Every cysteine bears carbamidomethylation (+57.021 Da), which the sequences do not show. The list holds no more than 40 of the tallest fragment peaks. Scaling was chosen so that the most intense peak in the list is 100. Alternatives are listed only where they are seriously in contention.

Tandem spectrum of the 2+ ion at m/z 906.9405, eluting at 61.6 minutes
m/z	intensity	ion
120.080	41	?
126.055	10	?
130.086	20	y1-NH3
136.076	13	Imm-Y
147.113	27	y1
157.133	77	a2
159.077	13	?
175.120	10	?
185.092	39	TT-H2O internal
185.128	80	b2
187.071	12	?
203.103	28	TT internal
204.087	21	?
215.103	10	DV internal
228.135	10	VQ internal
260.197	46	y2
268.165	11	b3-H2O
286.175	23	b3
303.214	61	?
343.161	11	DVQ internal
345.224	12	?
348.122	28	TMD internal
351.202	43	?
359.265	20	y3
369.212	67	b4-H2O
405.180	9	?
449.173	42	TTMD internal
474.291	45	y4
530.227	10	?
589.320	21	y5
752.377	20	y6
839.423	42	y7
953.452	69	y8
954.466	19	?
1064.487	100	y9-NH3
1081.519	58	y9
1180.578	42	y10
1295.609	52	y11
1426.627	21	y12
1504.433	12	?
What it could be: {"AITTMDVQNSYDDVLK": 0.99}
Molecular formula: C77H125N19O29S
Monoisotopic mass: 1811.8611 Da
Explained intensity: 79%
Bonds covered: 14 of 15
From protein: V-type proton ATPase subunit (PF3D7_1464700, Q8IKJ0)
Protein positions: 137-152
Neutral mass: 1811.866 Da

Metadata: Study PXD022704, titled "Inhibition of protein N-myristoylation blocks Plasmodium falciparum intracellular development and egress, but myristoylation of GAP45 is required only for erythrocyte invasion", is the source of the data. The origin of the sample is Plasmodium falciparum 3D7. Sample conditions: strain: 3D7; material: schizont-stage parasites (saponin-lysed infected erythrocytes); treatment: vehicle (DMSO); time: 11 hours labelling, 34 to 45 hours post-invasion; medium: RPMI 1640 with Albumax II; extract: YnMyr-labelled proteins, neutravidin enriched. Cleaved with trypsin. For these measurements the instrument was Q Exactive.